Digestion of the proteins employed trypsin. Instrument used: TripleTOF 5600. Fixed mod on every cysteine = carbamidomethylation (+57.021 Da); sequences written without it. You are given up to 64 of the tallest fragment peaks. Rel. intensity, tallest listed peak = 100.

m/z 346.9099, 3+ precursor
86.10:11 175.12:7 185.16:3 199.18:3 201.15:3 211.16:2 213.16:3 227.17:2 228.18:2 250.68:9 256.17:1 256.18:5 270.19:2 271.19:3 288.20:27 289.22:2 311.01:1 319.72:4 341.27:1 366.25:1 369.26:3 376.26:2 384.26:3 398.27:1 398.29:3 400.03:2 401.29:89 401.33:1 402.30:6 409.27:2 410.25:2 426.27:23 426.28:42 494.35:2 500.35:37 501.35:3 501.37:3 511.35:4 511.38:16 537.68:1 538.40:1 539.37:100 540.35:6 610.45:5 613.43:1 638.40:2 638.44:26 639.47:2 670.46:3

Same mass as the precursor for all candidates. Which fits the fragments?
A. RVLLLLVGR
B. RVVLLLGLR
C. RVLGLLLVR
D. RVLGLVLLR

Choose D, RVLGLVLLR. The counts of b and y ions that match are 3 for A, 3 for B, 9 for C and 15 for D.

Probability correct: 99%
Ion assignments: 86.10 = L/I immonium, 175.12 = y(1), 199.18 = internal LL-CO, 201.15 = y(3)²⁺, 227.17 = internal LL, 228.18 = a(2), 250.68 = y(4)²⁺, 270.19 = b(5)²⁺, 288.20 = y(2), 319.72 = b(6)²⁺, 341.27 = a(3), 369.26 = b(3), 376.26 = b(7)²⁺, 384.26 = y(3)-NH3, 401.29 = y(3), 426.28 = b(4), 500.35 = y(4), 539.37 = b(5), 613.43 = y(5), 638.44 = b(6), 670.46 = y(6)